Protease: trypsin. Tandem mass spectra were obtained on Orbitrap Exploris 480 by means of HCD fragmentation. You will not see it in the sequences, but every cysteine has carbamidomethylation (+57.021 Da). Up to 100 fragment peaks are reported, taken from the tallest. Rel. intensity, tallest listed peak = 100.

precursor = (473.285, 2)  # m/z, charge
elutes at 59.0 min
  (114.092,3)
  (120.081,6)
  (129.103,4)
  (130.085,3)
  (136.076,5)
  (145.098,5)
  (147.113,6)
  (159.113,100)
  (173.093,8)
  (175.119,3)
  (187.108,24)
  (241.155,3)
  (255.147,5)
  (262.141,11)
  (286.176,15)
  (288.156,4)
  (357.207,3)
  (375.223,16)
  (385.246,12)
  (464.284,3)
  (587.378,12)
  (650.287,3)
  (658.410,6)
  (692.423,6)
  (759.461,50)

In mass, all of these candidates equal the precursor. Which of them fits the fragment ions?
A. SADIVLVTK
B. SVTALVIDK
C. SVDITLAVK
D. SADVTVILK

B
Matches among the b and y ions: 1 for A, 8 for B, 3 for C and 1 for D.

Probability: 99%
Labelled peaks: 159.113 -> a2 | 759.461 -> y7 | 187.108 -> b2 | 375.223 -> y3 | 286.176 -> internal TAL | 587.378 -> y5 | 385.246 -> internal VTAL | 262.141 -> y2 | 173.093 -> internal TA | 658.410 -> y6 | 147.113 -> y1 | 145.098 -> internal TA-CO | 288.156 -> b3 | 129.103 -> y1-H2O | 464.284 -> precursor-H2O^2+ | 130.085 -> y1-NH3